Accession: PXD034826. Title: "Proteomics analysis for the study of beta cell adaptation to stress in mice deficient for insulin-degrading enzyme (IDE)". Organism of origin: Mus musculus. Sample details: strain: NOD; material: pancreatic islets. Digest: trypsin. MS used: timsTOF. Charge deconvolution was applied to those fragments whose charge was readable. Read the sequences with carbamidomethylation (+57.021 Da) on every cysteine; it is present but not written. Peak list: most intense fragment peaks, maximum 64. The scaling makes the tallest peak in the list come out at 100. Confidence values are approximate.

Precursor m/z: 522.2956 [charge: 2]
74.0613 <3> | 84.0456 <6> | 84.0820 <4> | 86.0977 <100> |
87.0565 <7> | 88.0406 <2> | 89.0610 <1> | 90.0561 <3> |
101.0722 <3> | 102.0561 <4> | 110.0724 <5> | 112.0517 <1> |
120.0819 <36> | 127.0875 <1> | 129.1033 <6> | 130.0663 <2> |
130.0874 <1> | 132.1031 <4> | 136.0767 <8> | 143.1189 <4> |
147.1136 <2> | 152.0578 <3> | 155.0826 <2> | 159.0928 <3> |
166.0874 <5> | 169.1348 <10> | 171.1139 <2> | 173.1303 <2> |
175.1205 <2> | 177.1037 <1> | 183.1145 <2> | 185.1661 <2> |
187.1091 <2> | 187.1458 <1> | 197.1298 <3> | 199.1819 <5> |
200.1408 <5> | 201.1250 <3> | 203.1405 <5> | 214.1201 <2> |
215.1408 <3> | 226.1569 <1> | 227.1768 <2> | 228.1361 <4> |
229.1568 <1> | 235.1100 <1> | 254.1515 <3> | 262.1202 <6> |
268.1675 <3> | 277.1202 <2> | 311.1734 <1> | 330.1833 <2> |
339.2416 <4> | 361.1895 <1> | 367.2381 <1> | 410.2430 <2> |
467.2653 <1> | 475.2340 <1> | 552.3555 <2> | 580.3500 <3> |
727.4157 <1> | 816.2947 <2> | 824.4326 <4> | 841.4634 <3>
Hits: {"LGPVGGVFNLA": "60%"}
Observed mass: 1042.577 Da
Peak assignments:
86.0977 immonium L/I
87.0565 immonium N
90.0561 y1
120.0819 immonium F
127.0875 int GP-CO
143.1189 a2
155.0826 int GP
169.1348 int PV-CO
171.1139 b2
197.1298 int PV
200.1408 int NL-CO
203.1405 y2
214.1201 int VGG
228.1361 int NL
254.1515 int GPV
262.1202 int FN
268.1675 b3
311.1734 int GPVG
339.2416 a4
361.1895 int VFN
367.2381 b4
410.2430 int PVGGV
552.3555 a7
580.3500 b7
727.4157 b8
824.4326 b9-NH3
841.4634 b9